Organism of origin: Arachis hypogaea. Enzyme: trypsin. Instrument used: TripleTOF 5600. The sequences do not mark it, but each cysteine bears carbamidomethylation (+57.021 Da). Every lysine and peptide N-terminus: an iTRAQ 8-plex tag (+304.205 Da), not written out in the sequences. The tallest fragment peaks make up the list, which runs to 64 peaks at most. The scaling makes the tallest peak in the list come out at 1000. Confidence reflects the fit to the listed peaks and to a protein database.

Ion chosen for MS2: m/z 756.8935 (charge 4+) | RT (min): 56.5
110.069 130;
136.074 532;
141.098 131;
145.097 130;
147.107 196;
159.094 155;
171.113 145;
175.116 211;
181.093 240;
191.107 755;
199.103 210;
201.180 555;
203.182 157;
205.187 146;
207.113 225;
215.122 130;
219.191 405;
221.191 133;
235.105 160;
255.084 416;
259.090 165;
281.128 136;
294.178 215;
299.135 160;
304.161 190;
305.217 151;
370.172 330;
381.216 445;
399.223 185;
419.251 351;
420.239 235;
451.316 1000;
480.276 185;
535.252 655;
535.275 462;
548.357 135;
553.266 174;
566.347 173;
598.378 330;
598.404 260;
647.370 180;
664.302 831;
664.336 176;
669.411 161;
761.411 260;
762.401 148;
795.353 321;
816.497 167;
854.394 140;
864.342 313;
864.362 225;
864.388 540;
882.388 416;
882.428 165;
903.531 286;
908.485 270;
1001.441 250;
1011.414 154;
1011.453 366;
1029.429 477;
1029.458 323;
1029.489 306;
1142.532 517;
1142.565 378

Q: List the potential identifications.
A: DDEMSFIPTLSVPSNALSFAFK
Certainty: 0.99

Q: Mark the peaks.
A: internal PSN (299.135), internal PSNA (370.172), internal PTLS (399.223), b1 (420.239), y1 (451.316), b2 (535.275), y2 (598.378), b3 (664.302), y3 (669.411), b4 (795.353), y4 (816.497), b5-H2O (864.362), b5 (882.388), y5 (903.531), b6-H2O (1011.453), b6 (1029.458), b7 (1142.532)

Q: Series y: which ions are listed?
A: y1, y2, y3, y4 and y5.

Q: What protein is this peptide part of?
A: Outer envelope pore protein 37, chloroplastic (Ahy_A01g000592, A0A445EKL3), residues 215 to 236 (other genes whose proteins hold it: 1).